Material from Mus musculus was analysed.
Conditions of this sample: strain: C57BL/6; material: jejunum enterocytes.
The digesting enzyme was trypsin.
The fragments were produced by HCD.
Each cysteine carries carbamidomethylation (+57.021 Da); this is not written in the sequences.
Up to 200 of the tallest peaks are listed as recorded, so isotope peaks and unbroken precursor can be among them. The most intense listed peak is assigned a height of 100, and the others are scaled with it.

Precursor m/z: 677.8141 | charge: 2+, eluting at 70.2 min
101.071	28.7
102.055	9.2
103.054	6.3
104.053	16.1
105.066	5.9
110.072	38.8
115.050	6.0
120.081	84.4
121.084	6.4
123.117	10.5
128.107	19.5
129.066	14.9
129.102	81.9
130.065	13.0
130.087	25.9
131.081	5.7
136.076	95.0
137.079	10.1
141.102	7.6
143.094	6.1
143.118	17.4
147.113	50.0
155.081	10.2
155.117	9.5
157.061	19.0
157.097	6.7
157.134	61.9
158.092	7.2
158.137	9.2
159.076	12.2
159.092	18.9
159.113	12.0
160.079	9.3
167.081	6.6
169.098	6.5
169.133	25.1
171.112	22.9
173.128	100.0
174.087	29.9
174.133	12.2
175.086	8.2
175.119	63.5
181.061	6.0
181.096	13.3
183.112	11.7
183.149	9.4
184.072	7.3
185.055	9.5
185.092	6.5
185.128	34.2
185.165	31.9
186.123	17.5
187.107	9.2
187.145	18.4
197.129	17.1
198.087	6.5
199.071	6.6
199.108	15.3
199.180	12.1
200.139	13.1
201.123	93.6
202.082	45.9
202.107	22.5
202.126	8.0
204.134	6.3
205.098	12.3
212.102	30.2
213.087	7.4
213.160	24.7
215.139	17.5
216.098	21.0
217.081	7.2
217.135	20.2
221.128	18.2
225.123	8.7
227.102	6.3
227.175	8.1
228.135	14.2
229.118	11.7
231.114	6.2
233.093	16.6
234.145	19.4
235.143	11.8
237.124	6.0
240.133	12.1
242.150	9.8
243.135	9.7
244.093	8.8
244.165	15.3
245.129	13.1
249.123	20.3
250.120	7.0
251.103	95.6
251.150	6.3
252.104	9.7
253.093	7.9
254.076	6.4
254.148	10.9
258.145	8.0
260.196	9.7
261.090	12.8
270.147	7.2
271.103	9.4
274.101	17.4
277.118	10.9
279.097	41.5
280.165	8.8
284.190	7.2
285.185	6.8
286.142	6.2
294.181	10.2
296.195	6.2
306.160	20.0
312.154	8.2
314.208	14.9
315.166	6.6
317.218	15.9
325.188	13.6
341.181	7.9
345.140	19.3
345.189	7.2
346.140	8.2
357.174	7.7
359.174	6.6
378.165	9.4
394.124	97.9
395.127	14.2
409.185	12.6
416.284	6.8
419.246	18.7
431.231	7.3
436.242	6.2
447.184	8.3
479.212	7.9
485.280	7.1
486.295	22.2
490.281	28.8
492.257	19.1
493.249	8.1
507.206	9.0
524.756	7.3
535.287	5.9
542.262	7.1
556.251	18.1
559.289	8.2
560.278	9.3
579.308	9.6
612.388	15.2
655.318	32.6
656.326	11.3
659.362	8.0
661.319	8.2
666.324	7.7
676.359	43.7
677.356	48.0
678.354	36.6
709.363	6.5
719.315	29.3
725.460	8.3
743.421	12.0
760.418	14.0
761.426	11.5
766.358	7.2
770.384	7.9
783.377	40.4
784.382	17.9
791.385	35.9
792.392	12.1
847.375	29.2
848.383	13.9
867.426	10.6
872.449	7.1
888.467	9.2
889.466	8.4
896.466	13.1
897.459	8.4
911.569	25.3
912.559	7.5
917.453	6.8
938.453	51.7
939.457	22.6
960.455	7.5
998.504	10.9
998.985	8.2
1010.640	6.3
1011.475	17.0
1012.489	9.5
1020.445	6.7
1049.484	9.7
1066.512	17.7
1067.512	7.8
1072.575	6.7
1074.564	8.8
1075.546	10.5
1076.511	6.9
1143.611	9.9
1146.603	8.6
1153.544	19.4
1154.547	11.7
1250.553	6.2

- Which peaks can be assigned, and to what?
  y1 at 175.12, y2 at 306.16, y3 at 419.25, y4 at 490.28, y6 at 791.39, y7 at 938.45, y8 at 1066.51, y9 at 1153.54, b2 at 202.08, y1-NH3 at 158.09, y8-H2O++ at 524.76, b2-H2O at 184.07, b2-NH3 at 185.06, b3-H2O at 271.10, a2 at 174.09, imm(Q) at 101.07, imm(M) at 104.05, imm(F) at 120.08, imm(W) at 159.09, imm(F) 13C at 121.08, y6 13C at 792.39, y7 13C at 939.46, y8 13C at 1067.51, y9 13C at 1154.55

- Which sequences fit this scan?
  NSSQFDWALMR
Assignment confidence: high
Could also be: n/a
Likely interfering peptide: TVLMNPNIASVQTNEVGLK, charge 3, m/z 676.70; its peaks: y1 at 147.11, b2 at 201.12, y2 at 260.20, b3 at 314.21, y3 at 317.22, y4 at 416.28, b5 at 559.29, y7 at 760.42, b7 at 770.38